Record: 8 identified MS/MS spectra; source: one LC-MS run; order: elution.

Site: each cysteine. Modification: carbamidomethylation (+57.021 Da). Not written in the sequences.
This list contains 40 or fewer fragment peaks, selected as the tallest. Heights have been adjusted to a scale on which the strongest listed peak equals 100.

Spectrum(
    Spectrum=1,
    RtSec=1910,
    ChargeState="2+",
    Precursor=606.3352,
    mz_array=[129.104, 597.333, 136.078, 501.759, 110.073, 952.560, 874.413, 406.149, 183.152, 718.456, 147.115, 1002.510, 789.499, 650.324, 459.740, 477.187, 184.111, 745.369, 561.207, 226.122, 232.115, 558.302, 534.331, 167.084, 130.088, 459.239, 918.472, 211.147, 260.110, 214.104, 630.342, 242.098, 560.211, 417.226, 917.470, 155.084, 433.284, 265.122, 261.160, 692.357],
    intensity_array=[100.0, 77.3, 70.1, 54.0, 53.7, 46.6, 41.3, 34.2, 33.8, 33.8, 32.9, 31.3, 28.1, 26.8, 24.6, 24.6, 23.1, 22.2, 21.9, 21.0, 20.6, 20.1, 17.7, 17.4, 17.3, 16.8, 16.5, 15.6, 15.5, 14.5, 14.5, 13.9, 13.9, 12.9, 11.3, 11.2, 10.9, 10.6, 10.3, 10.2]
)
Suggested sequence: QMYALATTGKK
Certainty: very high
Fragment ions: 147.115 (y(1) +K), 433.284 (y(4) +TGK), 534.331 (y(5) +T), 718.456 (y(7) +LA), 789.499 (y(8) +A), 952.560 (y(9) +Y), 260.110 (b(2) +QM), 129.104 (y(1)-H2O), 130.088 (y(1)-NH3), 242.098 (b(2)-H2O), 406.149 (b(3)-NH3), 477.187 (b(4)-NH3), 232.115 (a(2)), 597.333 (parent-H2O^2+), 136.078 (immonium Y)

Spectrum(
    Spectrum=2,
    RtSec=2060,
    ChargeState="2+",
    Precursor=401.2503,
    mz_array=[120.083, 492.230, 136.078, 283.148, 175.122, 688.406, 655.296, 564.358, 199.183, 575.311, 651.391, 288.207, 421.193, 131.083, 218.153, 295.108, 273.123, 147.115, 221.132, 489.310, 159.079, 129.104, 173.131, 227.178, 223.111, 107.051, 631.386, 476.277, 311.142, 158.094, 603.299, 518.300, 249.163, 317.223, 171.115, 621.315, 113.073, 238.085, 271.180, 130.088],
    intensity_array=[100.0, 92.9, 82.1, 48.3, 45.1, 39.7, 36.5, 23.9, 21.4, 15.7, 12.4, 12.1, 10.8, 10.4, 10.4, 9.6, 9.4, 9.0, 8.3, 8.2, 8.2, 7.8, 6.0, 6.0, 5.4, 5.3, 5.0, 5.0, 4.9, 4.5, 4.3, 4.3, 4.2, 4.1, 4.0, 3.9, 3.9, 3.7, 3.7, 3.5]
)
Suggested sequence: IGLNTGVK
Certainty: high
Fragment ions: 147.115 (y(1) +K), 518.300 (y(5)), 631.386 (y(6) +L), 688.406 (y(7) +G), 171.115 (b(2) +IG), 129.104 (y(1)-H2O), 130.088 (y(1)-NH3)

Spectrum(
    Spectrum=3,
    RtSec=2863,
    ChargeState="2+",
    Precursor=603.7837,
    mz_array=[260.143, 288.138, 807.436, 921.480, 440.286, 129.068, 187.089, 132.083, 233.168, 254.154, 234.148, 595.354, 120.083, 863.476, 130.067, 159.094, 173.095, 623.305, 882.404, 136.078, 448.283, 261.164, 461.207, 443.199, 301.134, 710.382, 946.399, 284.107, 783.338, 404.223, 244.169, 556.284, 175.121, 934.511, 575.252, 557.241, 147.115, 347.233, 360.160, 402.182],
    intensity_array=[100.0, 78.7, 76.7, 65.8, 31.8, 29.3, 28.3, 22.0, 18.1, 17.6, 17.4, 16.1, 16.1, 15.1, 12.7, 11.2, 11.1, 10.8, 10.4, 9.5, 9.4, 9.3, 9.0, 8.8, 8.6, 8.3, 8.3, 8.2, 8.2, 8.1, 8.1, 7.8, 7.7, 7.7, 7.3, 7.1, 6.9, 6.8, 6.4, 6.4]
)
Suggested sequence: LFYCGPM[+15.9949]FR
Certainty: high
Fragment ions: 175.121 (y(1) +R), 623.305 (y(5)), 783.338 (y(6) +C), 946.399 (y(7) +Y), 261.164 (b(2) +LF), 882.404 (y(7)-CH4SO), 233.168 (a(2)), 120.083 (immonium F), 136.078 (immonium Y)

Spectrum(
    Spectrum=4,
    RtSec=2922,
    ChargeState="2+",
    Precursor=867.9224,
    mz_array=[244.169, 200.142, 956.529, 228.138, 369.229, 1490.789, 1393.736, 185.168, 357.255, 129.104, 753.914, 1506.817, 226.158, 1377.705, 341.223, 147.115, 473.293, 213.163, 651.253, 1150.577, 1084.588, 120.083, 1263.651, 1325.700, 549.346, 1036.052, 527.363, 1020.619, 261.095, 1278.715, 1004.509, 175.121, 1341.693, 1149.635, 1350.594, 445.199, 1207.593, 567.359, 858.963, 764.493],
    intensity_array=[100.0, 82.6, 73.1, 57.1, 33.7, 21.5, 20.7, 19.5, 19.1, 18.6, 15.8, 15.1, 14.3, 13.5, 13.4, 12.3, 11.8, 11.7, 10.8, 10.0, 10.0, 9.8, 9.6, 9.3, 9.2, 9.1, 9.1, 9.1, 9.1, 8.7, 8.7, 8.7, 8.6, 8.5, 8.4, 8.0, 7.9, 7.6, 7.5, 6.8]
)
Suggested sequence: MEENFQPSAIDGAIGR
Certainty: high
Fragment ions: 175.121 (y(1) +R), 473.293 (y(5)), 956.529 (y(10)), 1084.588 (y(11) +Q), 261.095 (b(2) +ME), 651.253 (b(5) +ENF), 120.083 (immonium F)

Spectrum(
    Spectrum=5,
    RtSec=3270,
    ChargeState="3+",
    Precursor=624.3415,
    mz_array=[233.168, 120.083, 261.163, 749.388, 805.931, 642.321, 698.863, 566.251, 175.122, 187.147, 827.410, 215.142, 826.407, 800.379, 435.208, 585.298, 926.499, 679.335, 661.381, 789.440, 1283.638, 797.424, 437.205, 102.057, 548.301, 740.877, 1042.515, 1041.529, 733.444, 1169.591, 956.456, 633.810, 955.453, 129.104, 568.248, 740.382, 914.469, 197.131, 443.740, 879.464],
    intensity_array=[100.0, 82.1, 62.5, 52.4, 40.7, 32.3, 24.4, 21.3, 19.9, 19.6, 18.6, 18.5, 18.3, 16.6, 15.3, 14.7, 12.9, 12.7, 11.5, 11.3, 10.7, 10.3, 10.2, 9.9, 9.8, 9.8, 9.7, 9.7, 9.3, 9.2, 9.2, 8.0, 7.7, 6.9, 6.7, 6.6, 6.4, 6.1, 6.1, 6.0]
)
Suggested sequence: LFITLNGADHQLIMER
Certainty: very high
Fragment ions: 175.122 (y(1) +R), 435.208 (y(3) +ME), 661.381 (y(5) +LI), 789.440 (y(6) +Q), 926.499 (y(7) +H), 1041.529 (y(8) +D), 1169.591 (y(10) +GA), 585.298 (y(10)^2+), 1283.638 (y(11) +N), 642.321 (y(11)^2+), 698.863 (y(12)^2+ +L), 749.388 (y(13)^2+ +T), 805.931 (y(14)^2+ +I), 879.464 (y(15)^2+ +F), 261.163 (b(2) +LF), 633.810 (y(11)-NH3^2+), 740.382 (y(13)-H2O^2+), 740.877 (y(13)-NH3^2+), 797.424 (y(14)-NH3^2+), 233.168 (a(2)), 102.057 (immonium E), 120.083 (immonium F)
Likely co-fragmented peptide: LTNHGYNIEFIEMMR/3 at m/z 623.31, with 215.142 (b(2)), 437.205 (y(3)), 566.251 (y(4)), 679.335 (y(5)), 800.379 (b(7)), 826.407 (y(6)), 955.453 (y(7)), 1042.515 (b(9))

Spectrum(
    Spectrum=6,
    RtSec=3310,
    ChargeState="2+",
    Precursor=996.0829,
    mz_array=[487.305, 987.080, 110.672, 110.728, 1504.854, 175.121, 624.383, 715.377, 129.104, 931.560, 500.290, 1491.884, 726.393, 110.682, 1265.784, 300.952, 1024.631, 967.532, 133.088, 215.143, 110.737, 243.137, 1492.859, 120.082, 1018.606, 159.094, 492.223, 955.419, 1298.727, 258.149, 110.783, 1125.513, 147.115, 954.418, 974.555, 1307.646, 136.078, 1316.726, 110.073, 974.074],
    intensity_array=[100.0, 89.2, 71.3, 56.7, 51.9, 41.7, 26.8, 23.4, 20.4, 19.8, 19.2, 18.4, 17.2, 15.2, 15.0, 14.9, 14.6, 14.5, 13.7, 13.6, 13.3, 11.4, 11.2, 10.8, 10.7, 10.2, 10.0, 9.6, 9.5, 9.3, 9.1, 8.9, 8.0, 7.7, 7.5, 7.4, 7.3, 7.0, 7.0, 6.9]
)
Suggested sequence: EITRPEQLPLIVDQAIR
Certainty: high
Fragment ions: 175.121 (y(1) +R), 487.305 (y(4) +QAI), 1024.631 (y(9)), 1265.784 (y(11) +QL), 1491.884 (y(13) +PE), 931.560 (y(16)^2+ +ITR), 243.137 (b(2) +EI), 500.290 (b(4) +TR), 726.393 (b(6) +PE), 967.532 (b(8) +QL), 1504.854 (b(13)), 624.383 (y(11)-H2O^2+), 215.143 (a(2)), 987.080 (parent-H2O^2+)

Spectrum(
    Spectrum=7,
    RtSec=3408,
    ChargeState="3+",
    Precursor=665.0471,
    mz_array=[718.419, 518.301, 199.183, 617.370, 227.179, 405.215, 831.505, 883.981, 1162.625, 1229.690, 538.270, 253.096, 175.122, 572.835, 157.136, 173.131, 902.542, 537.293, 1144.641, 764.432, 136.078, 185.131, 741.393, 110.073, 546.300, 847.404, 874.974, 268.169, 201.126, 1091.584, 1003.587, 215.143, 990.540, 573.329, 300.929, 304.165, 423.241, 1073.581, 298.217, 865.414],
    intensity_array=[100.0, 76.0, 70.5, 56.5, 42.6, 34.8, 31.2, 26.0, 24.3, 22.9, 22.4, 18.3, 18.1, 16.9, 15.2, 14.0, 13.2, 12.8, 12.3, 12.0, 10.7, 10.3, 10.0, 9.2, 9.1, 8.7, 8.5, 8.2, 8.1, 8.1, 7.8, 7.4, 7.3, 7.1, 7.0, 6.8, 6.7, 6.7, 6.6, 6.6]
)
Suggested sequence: LLATIHDPETALTVLTER
Certainty: very high
Fragment ions: 175.122 (y(1) +R), 304.165 (y(2) +E), 405.215 (y(3) +T), 518.301 (y(4) +L), 617.370 (y(5) +V), 718.419 (y(6) +T), 831.505 (y(7) +L), 902.542 (y(8) +A), 1003.587 (y(9) +T), 1229.690 (y(11) +PE), 741.393 (y(13)^2+ +HD), 883.981 (y(16)^2+ +ATI), 227.179 (b(2) +LL), 298.217 (b(3) +A), 990.540 (b(9)), 1091.584 (b(10) +T), 546.300 (b(10)^2+), 1162.625 (b(11) +A), 874.974 (y(16)-H2O^2+), 1073.581 (b(10)-H2O), 537.293 (b(10)-H2O^2+), 199.183 (a(2)), 157.136 (internal-LA-CO), 173.131 (internal-TV-CO), 185.131 (internal-LA), 201.126 (internal-TV), 215.143 (internal-TI), 253.096 (internal-HD), 423.241 (internal-ATIH), 110.073 (immonium H)

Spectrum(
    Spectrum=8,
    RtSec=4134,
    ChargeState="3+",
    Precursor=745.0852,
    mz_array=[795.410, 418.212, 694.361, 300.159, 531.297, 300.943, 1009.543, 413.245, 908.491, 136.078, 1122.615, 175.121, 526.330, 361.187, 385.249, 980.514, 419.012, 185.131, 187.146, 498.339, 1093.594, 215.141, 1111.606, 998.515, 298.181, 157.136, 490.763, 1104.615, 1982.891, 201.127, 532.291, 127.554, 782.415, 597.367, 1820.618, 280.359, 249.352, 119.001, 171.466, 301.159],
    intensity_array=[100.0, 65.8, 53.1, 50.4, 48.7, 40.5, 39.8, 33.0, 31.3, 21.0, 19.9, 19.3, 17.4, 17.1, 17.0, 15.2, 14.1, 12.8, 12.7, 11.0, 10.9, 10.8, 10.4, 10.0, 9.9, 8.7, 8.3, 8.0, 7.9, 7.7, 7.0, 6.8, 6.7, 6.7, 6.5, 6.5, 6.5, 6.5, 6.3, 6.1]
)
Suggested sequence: LADLLAENASLLTLTYLGGER
Certainty: very high
Fragment ions: 175.121 (y(1) +R), 361.187 (y(3) +GE), 418.212 (y(4) +G), 531.297 (y(5) +L), 694.361 (y(6) +Y), 795.410 (y(7) +T), 908.491 (y(8) +L), 1009.543 (y(9) +T), 185.131 (b(2) +LA), 300.159 (b(3) +D), 413.245 (b(4) +L), 526.330 (b(5) +L), 597.367 (b(6) +A), 1111.606 (b(11)), 1104.615 (y(10)-H2O), 980.514 (b(10)-H2O), 1093.594 (b(11)-H2O), 157.136 (a(2)), 385.249 (a(4)), 187.146 (internal-LT-CO), 201.127 (internal-SL), 215.141 (internal-LT), 136.078 (immonium Y)

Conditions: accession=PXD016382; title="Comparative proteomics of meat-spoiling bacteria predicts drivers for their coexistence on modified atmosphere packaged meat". Recorded for this sample: material: bacterial cells; medium: meat simulation medium; time: exponential growth phase. Proteins were cut into peptides with trypsin. The mass spectrometer used was Q Exactive HF-X, with HCD as the fragmentation method.